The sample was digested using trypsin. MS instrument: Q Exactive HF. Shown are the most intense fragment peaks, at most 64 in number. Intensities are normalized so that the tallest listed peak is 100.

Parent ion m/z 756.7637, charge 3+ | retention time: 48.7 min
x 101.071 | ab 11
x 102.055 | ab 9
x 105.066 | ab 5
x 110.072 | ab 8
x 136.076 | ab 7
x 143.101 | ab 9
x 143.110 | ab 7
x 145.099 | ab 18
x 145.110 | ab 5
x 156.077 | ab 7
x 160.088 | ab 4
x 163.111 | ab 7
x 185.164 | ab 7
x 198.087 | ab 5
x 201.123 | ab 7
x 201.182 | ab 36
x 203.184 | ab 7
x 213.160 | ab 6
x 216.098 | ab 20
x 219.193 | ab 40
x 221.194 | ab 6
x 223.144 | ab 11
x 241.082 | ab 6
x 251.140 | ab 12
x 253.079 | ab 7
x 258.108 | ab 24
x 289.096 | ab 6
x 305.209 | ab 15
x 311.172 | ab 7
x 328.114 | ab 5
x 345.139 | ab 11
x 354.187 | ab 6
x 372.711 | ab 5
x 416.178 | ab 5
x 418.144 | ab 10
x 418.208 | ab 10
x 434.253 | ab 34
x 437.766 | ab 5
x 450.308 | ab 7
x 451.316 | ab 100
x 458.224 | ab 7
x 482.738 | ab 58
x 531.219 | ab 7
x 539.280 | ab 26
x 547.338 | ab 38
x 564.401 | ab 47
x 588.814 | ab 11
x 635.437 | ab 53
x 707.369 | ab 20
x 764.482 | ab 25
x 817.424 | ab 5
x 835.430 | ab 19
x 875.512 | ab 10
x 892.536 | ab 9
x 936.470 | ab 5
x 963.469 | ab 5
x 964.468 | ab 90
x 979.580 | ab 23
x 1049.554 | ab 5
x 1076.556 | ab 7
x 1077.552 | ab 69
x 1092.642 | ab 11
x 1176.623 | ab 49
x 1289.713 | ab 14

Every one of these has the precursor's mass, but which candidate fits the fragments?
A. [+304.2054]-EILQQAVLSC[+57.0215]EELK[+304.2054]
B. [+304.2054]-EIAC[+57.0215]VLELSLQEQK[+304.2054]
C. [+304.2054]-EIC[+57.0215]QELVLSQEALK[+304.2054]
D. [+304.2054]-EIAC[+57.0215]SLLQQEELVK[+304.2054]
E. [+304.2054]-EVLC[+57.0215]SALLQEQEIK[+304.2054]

Best fit: C
Series b and y, matched ions: 4 for A, 3 for B, 15 for C, 3 for D and 3 for E.

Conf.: 99%
Assigned peaks: 451.316 is y1, 964.468 is b5, 1077.552 is b6, 635.437 is y3, 1176.623 is b7, 564.401 is y2, 547.338 is b2, 434.253 is b1, 764.482 is y4, 258.108 is int. QE, 979.580 is y6, 216.098 is int. SQ, 707.369 is b3, 835.430 is b4, 305.209 is tag ion, 1289.713 is b8, 345.139 is int. SQE, 1092.642 is y7, 101.071 is immonium Q, 875.512 is y5-NH3, 892.536 is y5, 102.055 is immonium E, 185.164 is int. LV-CO, 531.219 is int. IC[+57.0215]QE, 201.123 is int. LS, 458.224 is int. LSQE, 213.160 is int. LV, 289.096 is int. C[+57.0215]Q, 416.178 is int. SQEA, 1049.554 is a6, 437.766 is y5-H2O^2, 817.424 is b4-H2O, 936.470 is a5, 198.087 is int. SQ-H2O